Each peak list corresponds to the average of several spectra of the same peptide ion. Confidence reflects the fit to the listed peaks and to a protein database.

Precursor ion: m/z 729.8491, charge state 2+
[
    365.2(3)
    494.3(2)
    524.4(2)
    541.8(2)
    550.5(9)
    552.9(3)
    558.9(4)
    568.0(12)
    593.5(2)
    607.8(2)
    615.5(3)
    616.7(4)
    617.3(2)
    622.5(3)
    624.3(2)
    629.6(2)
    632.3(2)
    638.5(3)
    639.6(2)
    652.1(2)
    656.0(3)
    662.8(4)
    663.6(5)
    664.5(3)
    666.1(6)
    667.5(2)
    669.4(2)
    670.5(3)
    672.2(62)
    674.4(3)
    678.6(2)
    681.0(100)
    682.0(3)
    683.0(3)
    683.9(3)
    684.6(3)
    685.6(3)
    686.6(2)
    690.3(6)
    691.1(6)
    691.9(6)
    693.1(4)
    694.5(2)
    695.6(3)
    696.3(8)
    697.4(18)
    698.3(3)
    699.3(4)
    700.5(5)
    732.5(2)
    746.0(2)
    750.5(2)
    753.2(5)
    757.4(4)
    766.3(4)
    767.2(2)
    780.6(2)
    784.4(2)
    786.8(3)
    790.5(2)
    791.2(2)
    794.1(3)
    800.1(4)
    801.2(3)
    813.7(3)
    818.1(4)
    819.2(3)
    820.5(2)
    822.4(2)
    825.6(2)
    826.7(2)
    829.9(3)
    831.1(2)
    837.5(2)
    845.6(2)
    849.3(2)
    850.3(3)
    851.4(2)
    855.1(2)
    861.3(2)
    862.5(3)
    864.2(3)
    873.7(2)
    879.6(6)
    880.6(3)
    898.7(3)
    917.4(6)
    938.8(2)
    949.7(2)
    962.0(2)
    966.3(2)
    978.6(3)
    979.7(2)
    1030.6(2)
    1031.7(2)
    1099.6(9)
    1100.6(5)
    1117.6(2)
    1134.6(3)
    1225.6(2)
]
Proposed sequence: IIS(+79.97)SVEQKEMSK (55%) or IISS(+79.97)VEQKEMSK (45%)
Positional isomers that this scan does not fully resolve.
Protein match: 14-3-3 protein I (14-3-3I, C0H4V6)
What each peak is for the leading candidate:
mz,ion
365.2,y3+
494.3,y4+
568.0,y10-H3PO4++
681.0,precursor-H3PO4++
750.5,y6+
879.6,y7+
880.6,y7+ M+1
978.6,y8+
1134.6,y10-H3PO4+

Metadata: Organism: Plasmodium falciparum. Frag. method: CID. Fragment tolerance: 0.5 m/z.